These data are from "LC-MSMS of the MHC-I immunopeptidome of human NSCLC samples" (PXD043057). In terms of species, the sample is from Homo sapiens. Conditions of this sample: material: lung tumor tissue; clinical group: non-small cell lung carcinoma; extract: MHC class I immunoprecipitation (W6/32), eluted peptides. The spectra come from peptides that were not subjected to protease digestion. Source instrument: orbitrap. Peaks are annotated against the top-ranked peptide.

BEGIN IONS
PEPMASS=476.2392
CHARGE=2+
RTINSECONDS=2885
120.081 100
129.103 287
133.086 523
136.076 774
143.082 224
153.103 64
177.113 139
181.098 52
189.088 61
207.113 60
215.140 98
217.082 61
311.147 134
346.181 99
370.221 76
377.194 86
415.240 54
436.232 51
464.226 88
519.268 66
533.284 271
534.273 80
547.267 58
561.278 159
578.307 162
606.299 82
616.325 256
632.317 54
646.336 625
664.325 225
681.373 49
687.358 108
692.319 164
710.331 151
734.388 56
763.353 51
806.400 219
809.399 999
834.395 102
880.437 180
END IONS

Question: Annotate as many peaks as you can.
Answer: y3 +PMV = 346.18, y6 +GRS = 646.34, y7 +Y = 809.40, y8 +A = 880.44, b2 +AA = 143.08, b5 +YGR = 519.27, b6 +S = 606.30, b8 +PM = 834.40, a6 = 578.31, a8 = 806.40, int(YGR) = 377.19, int(YGRS) = 464.23, Imm-Y = 136.08

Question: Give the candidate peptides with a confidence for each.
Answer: AAYGRSPMV (firm)

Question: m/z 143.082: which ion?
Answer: Ion: b2. m/z: 143.082. Corresponds to the first 2 residues (AA), charge 1+.

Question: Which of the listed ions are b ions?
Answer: b2, b5, b6 and b8.